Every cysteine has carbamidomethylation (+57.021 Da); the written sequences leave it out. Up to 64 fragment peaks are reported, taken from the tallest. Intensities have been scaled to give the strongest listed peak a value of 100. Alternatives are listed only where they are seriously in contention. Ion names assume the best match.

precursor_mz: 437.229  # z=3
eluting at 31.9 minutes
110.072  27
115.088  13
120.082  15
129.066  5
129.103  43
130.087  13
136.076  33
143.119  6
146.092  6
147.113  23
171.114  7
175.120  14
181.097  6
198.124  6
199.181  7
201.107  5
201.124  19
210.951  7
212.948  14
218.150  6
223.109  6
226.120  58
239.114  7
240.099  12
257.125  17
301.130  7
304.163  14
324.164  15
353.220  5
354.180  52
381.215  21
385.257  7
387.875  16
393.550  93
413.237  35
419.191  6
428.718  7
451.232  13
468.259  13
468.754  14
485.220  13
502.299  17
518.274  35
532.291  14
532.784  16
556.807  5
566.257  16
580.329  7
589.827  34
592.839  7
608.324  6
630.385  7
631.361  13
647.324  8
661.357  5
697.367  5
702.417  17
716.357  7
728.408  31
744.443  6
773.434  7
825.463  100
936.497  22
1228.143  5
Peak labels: 147.113 y1 +K, 218.150 y2 +A, 381.215 y3 +Y, 518.274 y4 +H, 631.361 y5 +L, 728.408 y6 +P, 825.463 y7 +P, 413.237 y7++, 589.827 y10++ +PQQ, 393.550 y10+++, 485.220 b4, 129.103 y1-H2O, 130.087 y1-NH3, 201.124 y2-NH3, 936.497 y8-NH3, 468.754 y8-NH3++, 532.784 y9-NH3++, 201.107 a2, 198.124 int PQ-CO, 226.120 int PQ, 257.125 int QQ, 301.130 int HY, 354.180 int PQQ, 451.232 int PQQP, 608.324 int PPLHY, 110.072 immonium H, 136.076 immonium Y
ID: MPQQPPLHYAK (0.99)
Modified residues: none | Calculated mass: 1308.6649 Da | Matched intensity: 69% | Bond coverage: 8 of 10 | From protein: Histone-lysine N-methyltransferase PRDM16 (PRDM16, Q9HAZ2) | Protein positions: 847-857 | Neutral mass: 1308.665 Da

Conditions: The biological source of the sample is Homo sapiens. The digestion used trypsin. The technique used to fragment the peptides was HCD.